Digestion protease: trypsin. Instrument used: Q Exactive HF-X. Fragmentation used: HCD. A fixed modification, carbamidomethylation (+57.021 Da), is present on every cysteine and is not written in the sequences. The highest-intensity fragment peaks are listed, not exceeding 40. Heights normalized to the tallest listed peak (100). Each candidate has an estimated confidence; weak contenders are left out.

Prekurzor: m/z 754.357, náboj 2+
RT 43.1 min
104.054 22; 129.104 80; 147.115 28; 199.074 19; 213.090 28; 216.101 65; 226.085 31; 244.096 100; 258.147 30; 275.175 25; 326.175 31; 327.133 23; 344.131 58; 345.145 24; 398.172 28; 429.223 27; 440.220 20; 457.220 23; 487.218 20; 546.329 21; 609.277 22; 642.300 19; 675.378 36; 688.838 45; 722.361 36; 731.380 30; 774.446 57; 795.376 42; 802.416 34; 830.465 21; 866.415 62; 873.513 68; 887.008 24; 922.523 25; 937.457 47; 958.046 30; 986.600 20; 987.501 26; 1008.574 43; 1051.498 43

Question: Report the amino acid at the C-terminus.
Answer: Arginine (R)

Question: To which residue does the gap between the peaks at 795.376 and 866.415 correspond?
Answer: For a gap of 71.039, the match is alanine (A), with residue mass 71.037.

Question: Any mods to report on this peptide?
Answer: Yes, specifically oxidation on M13.

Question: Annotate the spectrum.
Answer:
104.054	immonium M
258.147	internal ASV
326.175	internal PDL
344.131	b3
429.223	a4
440.220	internal PDLN
457.220	b4
609.277	y5
642.300	b6
688.838	y13²⁺
722.361	p-CH4SO²⁺
731.380	y7-CH4SO
795.376	y7
802.416	y8-CH4SO
866.415	y8
937.457	y9
987.501	y10-CH4SO
1051.498	y10

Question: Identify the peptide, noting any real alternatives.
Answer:
* MPDLNAASVESAM(ox)R (confidence 0.99)

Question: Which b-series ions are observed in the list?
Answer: b3, b4 and b6.